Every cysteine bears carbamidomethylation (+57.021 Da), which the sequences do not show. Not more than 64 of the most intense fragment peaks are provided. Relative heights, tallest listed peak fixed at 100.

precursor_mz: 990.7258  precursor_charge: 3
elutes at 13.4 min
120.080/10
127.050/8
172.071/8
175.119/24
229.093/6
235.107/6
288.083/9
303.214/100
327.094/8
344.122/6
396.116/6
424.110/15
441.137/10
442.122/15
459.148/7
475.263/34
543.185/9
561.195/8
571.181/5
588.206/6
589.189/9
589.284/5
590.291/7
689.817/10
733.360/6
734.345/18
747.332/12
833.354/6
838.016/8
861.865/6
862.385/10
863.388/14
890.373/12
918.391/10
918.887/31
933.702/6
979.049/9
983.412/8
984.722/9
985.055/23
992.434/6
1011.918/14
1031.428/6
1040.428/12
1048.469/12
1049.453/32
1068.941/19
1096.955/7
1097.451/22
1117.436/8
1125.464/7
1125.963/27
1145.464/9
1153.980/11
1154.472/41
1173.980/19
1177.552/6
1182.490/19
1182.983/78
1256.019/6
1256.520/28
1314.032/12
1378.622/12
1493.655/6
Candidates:
1. GNGDDFGGGGGGGEGGGGDDSNKGEEGSN(+0.98)GDKR (secure)
Formula: C112H168N40O56; Precursor mass error: +0.9 ppm; Backbone bonds with an ion: 27 of 32; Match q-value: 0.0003; Source protein: Protein FATTY ACID EXPORT 2, chloroplastic (KIW84_040727, A0A9D5AQ56); Residues: 82-114; Protein's organism: Pisum sativum; Neutral mass: 2969.156 Da; Order not shown by the fragments: G1-N2, G18-D19, S21-N22, G27-S28, G30-D31
Ion assignments: {"imm(F)": 120.080, "b2": 172.071, "y1": 175.119, "b3": 229.093, "internal GDD": 288.083, "y2": 303.214, "b4-NH3": 327.094, "b4": 344.122, "b5-H2O": 441.137, "b5-NH3": 442.122, "b5": 459.148, "y4": 475.263, "b6-H2O": 588.206, "b6-NH3": 589.189, "y11(2+)": 589.284, "y5": 590.291, "y13(2+)": 689.817, "y7": 734.345, "y14(2+)": 747.332, "y16(2+)": 833.354, "y17(2+)": 861.865, "y8": 863.388, "y18(2+)": 890.373, "y19(2+)": 918.887, "y31(3+)": 933.702, "y20(2+)": 983.412, "p-H2O(3+)": 984.722, "p-NH3(3+)": 985.055, "y9": 992.434, "y21(2+)": 1011.918, "y22(2+)": 1040.428, "y10": 1049.453, "y23(2+)": 1068.941, "y24(2+)": 1097.451, "y25(2+)": 1125.963, "y26-H2O(2+)": 1145.464, "y26(2+)": 1154.472, "y27-H2O(2+)": 1173.980, "y11": 1177.552, "y27(2+)": 1182.983, "y28(2+)": 1256.520, "y29(2+)": 1314.032, "y13": 1378.622, "y14": 1493.655}

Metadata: Biological source: Lathyrus oleraceus. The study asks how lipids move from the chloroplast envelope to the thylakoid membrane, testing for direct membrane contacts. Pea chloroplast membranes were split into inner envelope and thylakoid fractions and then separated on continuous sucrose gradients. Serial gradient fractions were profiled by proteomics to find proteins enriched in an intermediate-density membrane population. The digest was prepared with trypsin. The instrument in this experiment was Orbitrap Eclipse.